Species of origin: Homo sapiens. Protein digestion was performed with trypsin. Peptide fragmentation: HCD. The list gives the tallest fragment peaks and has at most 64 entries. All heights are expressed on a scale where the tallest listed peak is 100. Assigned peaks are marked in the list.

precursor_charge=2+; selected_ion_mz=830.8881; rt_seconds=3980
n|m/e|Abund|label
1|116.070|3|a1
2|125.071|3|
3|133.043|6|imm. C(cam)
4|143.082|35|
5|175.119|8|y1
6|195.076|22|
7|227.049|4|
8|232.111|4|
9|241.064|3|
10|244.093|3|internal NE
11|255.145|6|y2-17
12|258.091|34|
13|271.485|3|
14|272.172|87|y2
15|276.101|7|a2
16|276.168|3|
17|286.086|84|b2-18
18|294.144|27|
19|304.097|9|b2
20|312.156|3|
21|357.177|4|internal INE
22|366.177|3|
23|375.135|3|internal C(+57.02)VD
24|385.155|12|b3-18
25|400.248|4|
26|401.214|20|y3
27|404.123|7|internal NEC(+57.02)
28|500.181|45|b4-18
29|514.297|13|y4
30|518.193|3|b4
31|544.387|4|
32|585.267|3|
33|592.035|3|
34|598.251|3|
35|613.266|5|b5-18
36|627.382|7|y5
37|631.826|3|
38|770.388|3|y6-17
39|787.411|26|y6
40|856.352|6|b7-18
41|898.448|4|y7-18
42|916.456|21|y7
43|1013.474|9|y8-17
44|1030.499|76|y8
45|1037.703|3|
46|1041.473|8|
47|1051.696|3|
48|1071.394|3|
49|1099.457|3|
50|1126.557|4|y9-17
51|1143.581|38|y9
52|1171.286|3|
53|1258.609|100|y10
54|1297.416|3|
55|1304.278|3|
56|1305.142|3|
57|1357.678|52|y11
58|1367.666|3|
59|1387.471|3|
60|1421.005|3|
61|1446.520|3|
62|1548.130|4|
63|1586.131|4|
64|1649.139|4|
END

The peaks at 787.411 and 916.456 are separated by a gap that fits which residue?
That is a gap of 129.045, so it matches glutamate (E) (residue mass 129.043).

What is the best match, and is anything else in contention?
- (+42.01)-TC(+57.02)VDINEC(+57.02)LLEPR (99%)

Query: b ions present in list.
b2 and b4.

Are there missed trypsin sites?
Zero missed sites.

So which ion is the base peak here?
m/z 1258.609 corresponds to y10, i.e. the last 10 residues (DINECLLEPR), charge 1+.

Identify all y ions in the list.
y1, y2, y3, y4, y5, y6, y7, y8, y9, y10 and y11.